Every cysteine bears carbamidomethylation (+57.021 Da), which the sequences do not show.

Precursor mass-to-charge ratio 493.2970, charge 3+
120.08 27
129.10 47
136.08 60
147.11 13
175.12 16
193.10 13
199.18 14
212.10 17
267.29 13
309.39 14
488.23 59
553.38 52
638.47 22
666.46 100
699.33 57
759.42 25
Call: RIIAVLIPNPEDK (good, 90%)
Monoisotopic mass: 1476.8664 Da
Cleavages seen: 5 of 12
Protein match: Peptide deformylase (def, Q8DWC2)
Position in protein: 83-95
Residues whose order the peaks leave open: R1-V5, P8-N9, P10-D12
Fragment annotation:
* 129.10 = y1-H2O
* 147.11 = y1
* 212.10 = internal PN
* 488.23 = y4
* 553.38 = b5
* 666.46 = b6
* 699.33 = y6

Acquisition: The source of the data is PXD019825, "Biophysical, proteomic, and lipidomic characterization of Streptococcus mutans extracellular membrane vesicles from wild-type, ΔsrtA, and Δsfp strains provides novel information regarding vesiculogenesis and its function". Biological source: Streptococcus mutans serotype C. Recorded for this sample: material: cytoplasmic membrane; medium: Terleckyj defined medium; genotype: sfp deletion. Proteolysis: trypsin. Spectra were acquired on Q Exactive HF.